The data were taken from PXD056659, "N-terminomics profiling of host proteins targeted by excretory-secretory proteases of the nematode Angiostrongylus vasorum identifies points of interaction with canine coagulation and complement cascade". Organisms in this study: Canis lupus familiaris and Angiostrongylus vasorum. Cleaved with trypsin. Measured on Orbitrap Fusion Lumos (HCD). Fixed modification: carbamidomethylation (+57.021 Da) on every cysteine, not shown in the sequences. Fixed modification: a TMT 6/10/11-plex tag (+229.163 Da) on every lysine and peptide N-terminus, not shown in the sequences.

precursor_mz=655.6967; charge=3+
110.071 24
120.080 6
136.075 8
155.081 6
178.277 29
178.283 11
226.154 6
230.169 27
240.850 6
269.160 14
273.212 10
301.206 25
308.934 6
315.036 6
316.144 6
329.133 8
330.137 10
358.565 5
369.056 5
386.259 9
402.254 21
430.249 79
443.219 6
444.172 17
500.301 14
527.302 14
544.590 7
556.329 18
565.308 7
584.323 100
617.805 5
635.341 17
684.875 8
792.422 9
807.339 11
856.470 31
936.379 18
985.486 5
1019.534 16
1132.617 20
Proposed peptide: GVNLQDYLHVTNIHL (very high)
PTMs: only the fixed ones
Monoisotopic mass: 1964.0683 Da
Mass error: +0.0 ppm
Intensity explained: 30%
Interpreted peaks:
110.071 24 imm(H)
120.080 6 ?
136.075 8 imm(Y)
155.081 6 ?
178.277 29 ?
178.283 11 ?
226.154 6 ?
230.169 27 intact tag
240.850 6 ?
269.160 14 y2+
273.212 10 ?
301.206 25 ?
308.934 6 ?
315.036 6 ?
316.144 6 ?
329.133 8 ?
330.137 10 ?
358.565 5 ?
369.056 5 ?
386.259 9 b2+
402.254 21 ?
430.249 79 ?
443.219 6 ?
444.172 17 ?
500.301 14 b3+
527.302 14 ?
544.590 7 ?
556.329 18 ?
565.308 7 ?
584.323 100 ?
617.805 5 ?
635.341 17 b9++
684.875 8 b10++
792.422 9 b12++
807.339 11 ?
856.470 31 b6+
936.379 18 ?
985.486 5 ?
1019.534 16 b7+
1132.617 20 b8+